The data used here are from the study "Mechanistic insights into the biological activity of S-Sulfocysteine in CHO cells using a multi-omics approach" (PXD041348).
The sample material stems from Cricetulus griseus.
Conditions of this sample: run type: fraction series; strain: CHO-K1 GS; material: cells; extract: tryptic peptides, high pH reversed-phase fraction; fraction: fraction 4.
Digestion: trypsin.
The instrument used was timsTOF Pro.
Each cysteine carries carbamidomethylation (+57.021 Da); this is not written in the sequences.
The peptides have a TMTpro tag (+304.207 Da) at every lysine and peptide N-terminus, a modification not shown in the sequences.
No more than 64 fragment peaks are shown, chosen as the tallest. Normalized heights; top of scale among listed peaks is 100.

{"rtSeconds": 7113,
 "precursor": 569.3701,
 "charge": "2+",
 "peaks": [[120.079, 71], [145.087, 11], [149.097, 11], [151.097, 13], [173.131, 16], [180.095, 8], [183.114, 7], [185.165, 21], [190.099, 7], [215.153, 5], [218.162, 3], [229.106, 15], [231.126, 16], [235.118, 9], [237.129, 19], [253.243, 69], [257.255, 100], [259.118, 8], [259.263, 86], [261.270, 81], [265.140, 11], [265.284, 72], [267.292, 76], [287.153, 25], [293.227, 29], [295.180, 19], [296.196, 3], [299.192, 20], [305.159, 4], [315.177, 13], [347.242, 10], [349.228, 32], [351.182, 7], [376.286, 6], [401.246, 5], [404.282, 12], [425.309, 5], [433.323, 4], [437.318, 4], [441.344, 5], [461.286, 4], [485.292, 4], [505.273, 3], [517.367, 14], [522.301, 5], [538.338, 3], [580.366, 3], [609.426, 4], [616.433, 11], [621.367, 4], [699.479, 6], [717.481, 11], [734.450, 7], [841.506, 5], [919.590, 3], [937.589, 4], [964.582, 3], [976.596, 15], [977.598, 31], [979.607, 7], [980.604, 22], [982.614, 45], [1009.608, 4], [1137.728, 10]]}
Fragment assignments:
120.08 → imm F
517.37 → b2+
404.28 → b1+
616.43 → b3+
717.48 → b4+
1137.73 → precursor+
734.45 → y6+
376.29 → a1+
522.30 → y4+
621.37 → y5+
305.16 → y2-NH3+
505.27 → y4-NH3+
Peptide call: VLVTVFR (prob. 90%)
PTMs: only the fixed ones; Elemental formula: C48[13C]7H93N11[15N]2O12; Calculated monoisotopic mass: 1136.7242 Da; Precursor error: +1.3 ppm; Explained intensity: 14%; Backbone bonds with an ion: 4 of 6; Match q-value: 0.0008; Protein: Elongator complex protein 1 (Elp1, G3H9F5); Protein's organism: Cricetulus griseus